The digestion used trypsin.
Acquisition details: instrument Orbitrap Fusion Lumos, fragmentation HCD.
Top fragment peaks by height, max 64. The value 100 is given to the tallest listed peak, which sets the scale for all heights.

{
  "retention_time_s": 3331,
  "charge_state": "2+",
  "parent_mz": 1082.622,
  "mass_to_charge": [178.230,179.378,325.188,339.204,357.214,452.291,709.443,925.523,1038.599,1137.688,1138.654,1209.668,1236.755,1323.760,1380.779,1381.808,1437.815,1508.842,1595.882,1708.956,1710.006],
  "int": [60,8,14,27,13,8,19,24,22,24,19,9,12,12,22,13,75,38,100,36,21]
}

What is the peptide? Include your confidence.
VGVSLLSAGGSVVLTDRPVQPL
Probability correct: 0.99

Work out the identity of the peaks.
1595.882 [y16+], 1437.815 [y14+], 1508.842 [y15+], 1708.956 [b18+], 339.204 [y3-H2O+], 925.523 [y8+], 1380.779 [y13+], 1038.599 [y9+], 709.443 [y6+], 325.188 [b4-H2O+], 357.214 [y3+], 1236.755 [y11+], 1323.760 [y12+]

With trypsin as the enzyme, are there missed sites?
None present.

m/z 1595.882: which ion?
Assignment for m/z 1595.882: y16+, i.e. the last 16 residues (SAGGSVVLTDRPVQPL), charge 1+.

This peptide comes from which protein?
Carbonic anhydrase (A0A075WUA8), residues 252 to 273.